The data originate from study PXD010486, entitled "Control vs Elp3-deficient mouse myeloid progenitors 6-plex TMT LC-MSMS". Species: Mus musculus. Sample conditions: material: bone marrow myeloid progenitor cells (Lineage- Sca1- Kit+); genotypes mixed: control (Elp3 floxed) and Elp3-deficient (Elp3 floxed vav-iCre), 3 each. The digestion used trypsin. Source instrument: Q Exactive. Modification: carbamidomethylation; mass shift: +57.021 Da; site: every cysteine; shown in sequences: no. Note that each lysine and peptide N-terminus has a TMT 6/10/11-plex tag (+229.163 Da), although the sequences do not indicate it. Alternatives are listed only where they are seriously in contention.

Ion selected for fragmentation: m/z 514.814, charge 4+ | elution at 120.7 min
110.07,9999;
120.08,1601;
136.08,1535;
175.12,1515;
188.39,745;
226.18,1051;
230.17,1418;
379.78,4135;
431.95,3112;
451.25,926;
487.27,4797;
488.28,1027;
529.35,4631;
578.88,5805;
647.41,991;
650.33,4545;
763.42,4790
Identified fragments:
m/z 110.07: immonium H
m/z 136.08: immonium Y
m/z 175.12: y1
m/z 230.17: intact tag
m/z 379.78: y4++
m/z 431.95: y9+++
m/z 487.27: b3
m/z 529.35: y7++
m/z 578.88: y8++
m/z 647.41: y9++
m/z 650.33: b4
m/z 763.42: b5
Best match: AADYLHVALDLLKR
Est. probability: 99%
Mods: only the fixed ones | Calculated mass: 2055.2246 Da | Intensity explained: 90% | Cleavages seen: 7 of 13 | Protein: Myeloperoxidase (Mpo, P11247) | Residues: 89-102 | Protein's organism: Mus musculus | Measured neutral mass: 2055.227 Da | Stretches of unproven order: A1-D3, A8-D10, L11-K13